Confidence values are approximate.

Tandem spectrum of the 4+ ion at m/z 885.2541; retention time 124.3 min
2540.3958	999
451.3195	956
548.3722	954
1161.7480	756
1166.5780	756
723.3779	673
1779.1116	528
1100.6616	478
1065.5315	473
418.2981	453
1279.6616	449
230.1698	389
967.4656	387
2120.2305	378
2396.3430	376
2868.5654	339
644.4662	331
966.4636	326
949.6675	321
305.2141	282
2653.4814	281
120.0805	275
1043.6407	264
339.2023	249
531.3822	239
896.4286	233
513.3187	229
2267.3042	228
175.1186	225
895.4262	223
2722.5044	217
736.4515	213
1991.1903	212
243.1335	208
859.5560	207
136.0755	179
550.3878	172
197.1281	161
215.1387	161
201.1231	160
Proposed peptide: (tmtpro)-ILLSQTTGM(ox)AIPLQASSLDDISLLSTPK(tmtpro)
Match probability: 0.90
PTMs: a TMTpro tag on the N-terminus, oxidation on M9 and a TMTpro tag on K28; Formula: C144[13C]14H271N33[15N]4O50S; Precursor mass error: +0.0 ppm; Cleavages seen: 7 of 27; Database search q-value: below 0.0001; Protein: Nucleoprotein TPR (Tpr, F6ZDS4); Residues: 690-717; Organism: Mus musculus; Measured neutral mass: 3536.987 Da
Marked peaks: y1 = 451.3195, y2 = 548.3722, y4 = 736.4515, b1 = 418.2981, b2 = 531.3822, b3 = 644.4662, b5 = 859.5560, b7-H2O = 1043.6407, b8-H2O = 1100.6616, int(PLQ) = 339.2023, cleaved tag = 305.2141

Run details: The origin of the sample is Mus musculus. Conditions of this sample: material: chondrocytes; extract: total protein (unenriched); fraction: 05. Cleaved with trypsin. Run on Orbitrap Fusion Lumos.